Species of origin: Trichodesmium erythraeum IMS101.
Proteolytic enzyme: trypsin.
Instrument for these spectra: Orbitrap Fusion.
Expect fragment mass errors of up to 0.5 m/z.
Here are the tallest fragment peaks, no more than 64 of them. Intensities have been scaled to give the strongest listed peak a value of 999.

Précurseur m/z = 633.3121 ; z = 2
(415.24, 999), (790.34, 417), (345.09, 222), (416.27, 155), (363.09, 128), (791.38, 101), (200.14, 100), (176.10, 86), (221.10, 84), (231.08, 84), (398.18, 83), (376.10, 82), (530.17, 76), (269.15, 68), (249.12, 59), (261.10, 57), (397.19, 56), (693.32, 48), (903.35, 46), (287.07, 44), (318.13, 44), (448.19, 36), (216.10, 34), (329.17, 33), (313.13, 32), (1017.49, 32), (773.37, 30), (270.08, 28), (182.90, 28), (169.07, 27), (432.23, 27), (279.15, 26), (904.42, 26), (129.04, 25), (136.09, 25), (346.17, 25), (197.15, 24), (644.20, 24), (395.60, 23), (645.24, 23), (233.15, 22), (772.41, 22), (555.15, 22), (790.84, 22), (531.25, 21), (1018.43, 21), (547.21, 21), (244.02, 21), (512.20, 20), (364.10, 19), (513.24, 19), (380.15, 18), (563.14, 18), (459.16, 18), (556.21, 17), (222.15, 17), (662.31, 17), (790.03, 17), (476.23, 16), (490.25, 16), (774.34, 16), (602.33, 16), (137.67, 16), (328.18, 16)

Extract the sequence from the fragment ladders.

The precursor at m/z 633.3121, charge 2+, has a neutral mass of 1264.610 Da.

y ladder as read from the C-terminus, with water plus a proton (19.018) as the base:
y2 261.10: +242.08 = tentatively E + L/I, or K/Q + N, order unknown
y3 318.13: +57.03 = G
y4 415.24: +97.11 = P
y5 530.17: +114.93 = D
y6 693.32: +163.15 = Y
y7 790.34: +97.02 = P
y8 903.35: +113.01 = L/I
y9 1017.49: +114.14 = N
MH+ exceeds the last y ion by 248.13, corresponding to tentatively F + T, or M(+15.99) + T, order unknown

b ladder from the N-terminus, baseline proton = 1.007:
b2 249.12: +248.11 = tentatively F + T, or M(+15.99) + T, order unknown
b3 363.09: +113.97 = N
b4 476.23: +113.14 = L/I

Combined: (248.11 Da)NLPYDPG(242.08 Da). These steps give only the mass of each gap. Mass does not tell L from I, so L stands for either.

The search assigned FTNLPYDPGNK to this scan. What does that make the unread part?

Gap 248.11 -> FT (248.116)
Gap 242.08 -> NK (242.138)
Whole peptide: calculated 1264.609 Da, measured 1264.610.

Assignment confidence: very high, 99%
Peak assignments: {"y1-H2O": 129.04, "immonium Y": 136.09, "a2": 221.10, "b2-H2O": 231.08, "y2-NH3": 244.02, "b2": 249.12, "y2": 261.10, "y3": 318.13, "b3-H2O": 345.09, "b3": 363.09, "b3 M+1": 364.10, "y7(2+)": 395.60, "y4-H2O": 397.19, "y4-NH3": 398.18, "y4": 415.24, "y4 M+1": 416.27, "a4": 448.19, "b4-NH3": 459.16, "b4": 476.23, "y5-H2O": 512.20, "y5": 530.17, "y5 M+1": 531.25, "y6": 693.32, "y7-H2O": 772.41, "y7-NH3": 773.37, "y7-NH3 M+1": 774.34, "y7": 790.34, "y8": 903.35, "y8 M+1": 904.42, "y9": 1017.49, "y9 M+1": 1018.43}